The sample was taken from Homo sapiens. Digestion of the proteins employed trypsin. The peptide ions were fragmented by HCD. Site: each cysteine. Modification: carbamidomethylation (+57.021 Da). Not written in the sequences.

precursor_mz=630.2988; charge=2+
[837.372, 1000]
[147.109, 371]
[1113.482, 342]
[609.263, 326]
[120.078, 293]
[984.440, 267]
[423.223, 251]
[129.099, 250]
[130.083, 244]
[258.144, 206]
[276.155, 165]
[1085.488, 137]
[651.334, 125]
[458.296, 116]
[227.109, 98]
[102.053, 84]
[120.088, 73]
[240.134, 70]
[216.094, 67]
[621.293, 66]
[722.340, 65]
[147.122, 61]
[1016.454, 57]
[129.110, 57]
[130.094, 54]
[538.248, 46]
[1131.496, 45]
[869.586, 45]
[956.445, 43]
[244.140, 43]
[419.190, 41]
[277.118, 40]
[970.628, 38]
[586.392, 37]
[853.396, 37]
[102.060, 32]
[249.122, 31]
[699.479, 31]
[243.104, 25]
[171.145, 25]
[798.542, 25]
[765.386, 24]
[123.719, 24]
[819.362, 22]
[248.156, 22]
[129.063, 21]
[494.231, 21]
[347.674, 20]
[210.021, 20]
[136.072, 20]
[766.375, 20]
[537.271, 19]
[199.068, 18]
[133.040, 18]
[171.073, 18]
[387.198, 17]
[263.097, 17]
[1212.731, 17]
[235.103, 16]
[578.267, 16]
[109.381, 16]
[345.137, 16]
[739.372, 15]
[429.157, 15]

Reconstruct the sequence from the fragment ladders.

Precursor m/z 630.2988, charge 2+, neutral mass 1258.583 Da.

y ions: C-terminus first, starting mass water plus a proton (19.018):
y2 276.155: +257.137 = a gap (could be E + K, or R + T, in either order)
y3 423.223: +147.068 = F
y4 538.248: +115.025 = D
y5 651.334: +113.086 = L/I
y7 853.396: +202.062 = a gap (could be A + M, or D + S, in either order)
y8 1016.454: +163.058 = Y
Final y -> MH+: 243.14 = a gap (could be D + K, or R + S, in either order)

The b ions, taken from the N-terminus, build up from a proton (1.007):
b2 244.140: +243.133 = a gap (could be D + K, or R + S, in either order)
b4 494.231: +250.091 = a gap (could be S + Y, in either order)
b5 609.263: +115.032 = D
b6 722.340: +113.077 = L/I
b7 837.372: +115.032 = D
b8 984.440: +147.068 = F
b9 1113.482: +129.042 = E
Subtract the last b ion from the whole peptide (MH+, less water): 128.10 = K

b 494.231 plus y 853.396 differs from the neutral mass plus two protons by 87.03 = S

Together the steps give {243.133}YSDLDFEK, with each open stretch written as its mass. Each L may be isoleucine.

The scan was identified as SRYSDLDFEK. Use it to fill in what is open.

- SR: calculated 243.133, observed 243.133
Its calculated mass is 1258.583 Da, and the precursor gives 1258.583.

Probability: 0.99
Peak assignments: b2 at 244.140, internal-FE-CO at 249.122, y2-H2O at 258.144, y2 at 276.155, internal-FE at 277.118, b7++ at 419.190, y3 at 423.223, b4 at 494.231, y4 at 538.248, y9-NH3++ at 578.267, b5 at 609.263, parent-H2O++ at 621.293, y5 at 651.334, b6 at 722.340, b7-H2O at 819.362, b7 at 837.372, y7 at 853.396, a8 at 956.445, b8 at 984.440, y8 at 1016.454, a9 at 1085.488, b9 at 1113.482